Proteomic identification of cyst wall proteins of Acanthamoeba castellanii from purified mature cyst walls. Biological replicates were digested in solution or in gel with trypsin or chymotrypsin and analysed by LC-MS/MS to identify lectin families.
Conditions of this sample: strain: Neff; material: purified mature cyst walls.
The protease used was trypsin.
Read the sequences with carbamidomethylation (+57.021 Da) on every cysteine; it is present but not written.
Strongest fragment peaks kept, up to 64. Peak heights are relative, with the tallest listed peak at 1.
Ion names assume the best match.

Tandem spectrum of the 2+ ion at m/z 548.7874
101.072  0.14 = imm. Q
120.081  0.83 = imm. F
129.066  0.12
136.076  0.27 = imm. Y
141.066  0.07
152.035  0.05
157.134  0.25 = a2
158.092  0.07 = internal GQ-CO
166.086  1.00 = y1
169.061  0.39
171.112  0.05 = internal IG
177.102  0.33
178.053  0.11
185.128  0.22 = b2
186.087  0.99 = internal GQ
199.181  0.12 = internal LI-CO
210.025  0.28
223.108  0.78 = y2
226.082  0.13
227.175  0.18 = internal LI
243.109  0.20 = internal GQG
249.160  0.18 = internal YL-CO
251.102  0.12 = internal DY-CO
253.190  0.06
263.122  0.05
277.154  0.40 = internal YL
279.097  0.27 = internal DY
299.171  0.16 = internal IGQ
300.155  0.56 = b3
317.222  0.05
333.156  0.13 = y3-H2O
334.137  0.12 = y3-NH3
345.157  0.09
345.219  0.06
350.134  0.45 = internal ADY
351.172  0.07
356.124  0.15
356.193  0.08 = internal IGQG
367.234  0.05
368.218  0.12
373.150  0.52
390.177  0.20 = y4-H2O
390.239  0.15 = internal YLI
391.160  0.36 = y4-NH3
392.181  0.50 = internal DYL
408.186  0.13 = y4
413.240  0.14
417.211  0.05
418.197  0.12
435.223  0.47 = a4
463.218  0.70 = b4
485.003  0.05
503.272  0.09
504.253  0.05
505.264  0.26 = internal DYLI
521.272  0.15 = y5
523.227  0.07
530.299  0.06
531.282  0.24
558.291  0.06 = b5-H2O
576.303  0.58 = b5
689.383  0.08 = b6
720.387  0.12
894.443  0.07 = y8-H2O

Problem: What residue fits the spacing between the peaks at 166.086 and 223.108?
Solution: Gap of 57.022 observed, consistent with residue mass 57.021 for glycine (G).

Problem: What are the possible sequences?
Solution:
1. LADYLIGQGF: 99%